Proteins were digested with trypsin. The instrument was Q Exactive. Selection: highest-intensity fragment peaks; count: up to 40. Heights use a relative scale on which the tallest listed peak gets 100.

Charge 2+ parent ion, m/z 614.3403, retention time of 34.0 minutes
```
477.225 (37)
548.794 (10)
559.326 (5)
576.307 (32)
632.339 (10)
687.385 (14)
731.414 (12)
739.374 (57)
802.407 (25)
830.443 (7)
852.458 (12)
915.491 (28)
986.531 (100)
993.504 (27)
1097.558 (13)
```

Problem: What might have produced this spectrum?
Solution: IQALDQLGVDR (99%)

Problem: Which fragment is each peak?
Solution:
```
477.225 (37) ?
548.794 (10) y10-H2O^2
559.326 (5) y5
576.307 (32) ?
632.339 (10) ?
687.385 (14) y6
731.414 (12) ?
739.374 (57) ?
802.407 (25) y7
830.443 (7) ?
852.458 (12) ?
915.491 (28) y8
986.531 (100) y9
993.504 (27) ?
1097.558 (13) y10-NH3
```

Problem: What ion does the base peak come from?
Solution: m/z 986.531: y9, the last 9 residues (ALDQLGVDR), charge 1+.

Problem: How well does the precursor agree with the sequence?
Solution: Taking 614.3382 as the calculated m/z, the error equals +3.4 ppm.

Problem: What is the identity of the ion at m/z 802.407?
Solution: The annotation at m/z 802.407 is y7, which stands for the last 7 residues (DQLGVDR), charge 1+.